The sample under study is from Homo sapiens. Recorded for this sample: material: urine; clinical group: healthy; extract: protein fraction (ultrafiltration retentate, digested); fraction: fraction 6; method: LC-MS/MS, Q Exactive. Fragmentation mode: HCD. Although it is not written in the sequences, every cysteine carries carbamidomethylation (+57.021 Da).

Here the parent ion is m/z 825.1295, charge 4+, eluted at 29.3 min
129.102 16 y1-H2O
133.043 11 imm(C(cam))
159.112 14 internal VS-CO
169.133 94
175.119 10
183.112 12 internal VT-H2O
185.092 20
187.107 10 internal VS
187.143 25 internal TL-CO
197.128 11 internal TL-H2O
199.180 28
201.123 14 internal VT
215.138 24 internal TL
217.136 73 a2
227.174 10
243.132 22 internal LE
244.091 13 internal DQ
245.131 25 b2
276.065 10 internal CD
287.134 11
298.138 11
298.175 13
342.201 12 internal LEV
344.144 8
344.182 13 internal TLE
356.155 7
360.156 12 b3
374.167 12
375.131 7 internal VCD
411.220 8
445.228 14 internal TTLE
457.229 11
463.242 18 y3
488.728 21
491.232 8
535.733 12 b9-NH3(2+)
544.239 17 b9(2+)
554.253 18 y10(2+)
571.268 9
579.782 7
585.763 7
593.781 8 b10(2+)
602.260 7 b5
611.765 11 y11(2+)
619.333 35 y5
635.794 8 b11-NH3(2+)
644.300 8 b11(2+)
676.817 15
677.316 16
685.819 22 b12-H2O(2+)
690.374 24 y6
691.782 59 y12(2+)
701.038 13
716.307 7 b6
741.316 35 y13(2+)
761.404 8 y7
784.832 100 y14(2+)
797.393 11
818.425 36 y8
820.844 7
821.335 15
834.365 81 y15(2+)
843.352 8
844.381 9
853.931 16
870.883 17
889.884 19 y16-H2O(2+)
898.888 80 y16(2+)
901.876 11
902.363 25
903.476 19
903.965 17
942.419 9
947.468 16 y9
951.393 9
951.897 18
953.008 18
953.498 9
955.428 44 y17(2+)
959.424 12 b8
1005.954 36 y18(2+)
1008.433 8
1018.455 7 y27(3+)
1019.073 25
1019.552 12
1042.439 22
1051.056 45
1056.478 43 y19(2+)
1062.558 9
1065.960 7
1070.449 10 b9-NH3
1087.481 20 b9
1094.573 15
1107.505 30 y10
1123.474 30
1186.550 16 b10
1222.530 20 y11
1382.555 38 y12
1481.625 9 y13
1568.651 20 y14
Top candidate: LMDNQNKDQVTTLEVSVCDCEGAAGVCRK (99%)
Modifications: only the fixed ones
Chemical formula: C131H221N41O50S4
Calculated monoisotopic mass: 3296.4894 Da
Precursor error: -0.1 ppm
Backbone bonds with an ion: 22 of 28
Taxon: Homo sapiens
Neutral mass: 3296.489 Da
Order not fixed by the main ion series: L1-M2, N4-Q5, K7-D8, G25-V26, C27-K29